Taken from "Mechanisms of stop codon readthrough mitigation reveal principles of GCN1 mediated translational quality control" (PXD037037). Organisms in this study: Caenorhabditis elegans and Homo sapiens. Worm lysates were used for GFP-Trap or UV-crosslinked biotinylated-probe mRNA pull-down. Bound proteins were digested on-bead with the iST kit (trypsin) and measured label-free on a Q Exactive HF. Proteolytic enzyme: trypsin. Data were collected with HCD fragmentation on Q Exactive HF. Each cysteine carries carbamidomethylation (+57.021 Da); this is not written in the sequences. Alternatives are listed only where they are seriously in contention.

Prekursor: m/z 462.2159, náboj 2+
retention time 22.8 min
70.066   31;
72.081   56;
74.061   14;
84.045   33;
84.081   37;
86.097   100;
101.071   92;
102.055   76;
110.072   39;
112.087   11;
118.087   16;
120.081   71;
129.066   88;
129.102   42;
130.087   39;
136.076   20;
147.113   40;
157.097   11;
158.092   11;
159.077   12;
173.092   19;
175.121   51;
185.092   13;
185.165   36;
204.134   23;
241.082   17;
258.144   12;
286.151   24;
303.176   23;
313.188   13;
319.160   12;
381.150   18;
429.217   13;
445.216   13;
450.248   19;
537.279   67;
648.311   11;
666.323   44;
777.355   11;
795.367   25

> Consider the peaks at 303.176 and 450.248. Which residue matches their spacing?
With a residue mass of 147.068, phenylalanine (F) matches the gap of 147.072.

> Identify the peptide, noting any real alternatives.
GAEESFQR 99%

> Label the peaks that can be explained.
175.121 -> y1; 303.176 -> y2; 450.248 -> y3; 537.279 -> y4; 666.323 -> y5; 795.367 -> y6; 129.066 -> b2; 158.092 -> y1-NH3; 286.151 -> y2-NH3; 648.311 -> y5-H2O; 777.355 -> y6-H2O; 101.071 -> a2; 84.045 -> immonium E-H2O; 102.055 -> immonium E; 112.087 -> immonium R-NH3; 120.081 -> immonium F

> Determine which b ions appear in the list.
b2.

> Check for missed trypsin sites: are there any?
No.